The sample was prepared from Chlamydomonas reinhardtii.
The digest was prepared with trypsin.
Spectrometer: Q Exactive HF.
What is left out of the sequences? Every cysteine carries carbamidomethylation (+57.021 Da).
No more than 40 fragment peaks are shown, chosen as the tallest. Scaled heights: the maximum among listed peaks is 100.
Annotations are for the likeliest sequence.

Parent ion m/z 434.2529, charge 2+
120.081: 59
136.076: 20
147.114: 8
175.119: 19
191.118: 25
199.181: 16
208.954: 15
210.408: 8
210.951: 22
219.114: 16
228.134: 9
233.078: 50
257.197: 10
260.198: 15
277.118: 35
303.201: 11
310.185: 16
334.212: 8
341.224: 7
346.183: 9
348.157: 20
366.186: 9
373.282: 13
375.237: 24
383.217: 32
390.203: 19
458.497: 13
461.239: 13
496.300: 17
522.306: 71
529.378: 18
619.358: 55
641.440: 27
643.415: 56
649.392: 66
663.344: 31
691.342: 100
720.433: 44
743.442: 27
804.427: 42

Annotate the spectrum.
120.081 [immonium F]; 147.114 [y1]; 191.118 [a2]; 219.114 [b2]; 260.198 [y2]; 348.157 [int. AFE]; 366.186 [b3]; 373.282 [y3]; 390.203 [int. FEI]; 461.239 [int. AFEI]; 649.392 [y5]; 720.433 [y6]

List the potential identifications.
FAFEIIK, secure, 99%
Another precursor seems to contribute: YRELELIHAR (3+), giving 175.119 [y1]; 383.217 [y3]; 496.300 [y4]; 691.342 [b5]; 804.427 [b6]